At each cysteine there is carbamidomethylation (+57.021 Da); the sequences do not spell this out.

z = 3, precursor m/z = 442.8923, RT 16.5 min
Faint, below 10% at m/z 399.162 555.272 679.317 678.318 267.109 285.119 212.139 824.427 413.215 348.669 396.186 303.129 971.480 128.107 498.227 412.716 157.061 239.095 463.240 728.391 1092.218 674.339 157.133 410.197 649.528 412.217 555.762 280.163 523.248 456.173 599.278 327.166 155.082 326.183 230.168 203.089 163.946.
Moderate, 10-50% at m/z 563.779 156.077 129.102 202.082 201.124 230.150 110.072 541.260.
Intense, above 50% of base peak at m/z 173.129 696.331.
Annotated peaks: 156.077 (y1), 285.119 (y2), 399.162 (y3), 498.227 (y4), 599.278 (y5), 696.331 (y6), 348.669 (y6^2+), 824.427 (y7), 412.716 (y7^2+), 463.240 (y8^2+), 563.779 (y10^2+), 201.124 (b2), 728.391 (b7), 267.109 (y2-H2O), 678.318 (y6-H2O), 173.129 (a2), 202.082 (int SN), 212.139 (int TK-H2O), 230.150 (int TK), 303.129 (int SNT), 412.217 (int PTVN), 541.260 (int PTVNE), 110.072 (imm. H)
Interpretation: SLSNTKPTVNEH 99%
PTMs: none; Calculated mass: 1325.6575 Da; Precursor mass error: -1.9 ppm; Cleavages seen: 9 of 11; Species: Homo sapiens; Residues the ladder does not order: S1-L2, S3-N4

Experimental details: The biological source of the sample is Homo sapiens. Precursors were fragmented using HCD.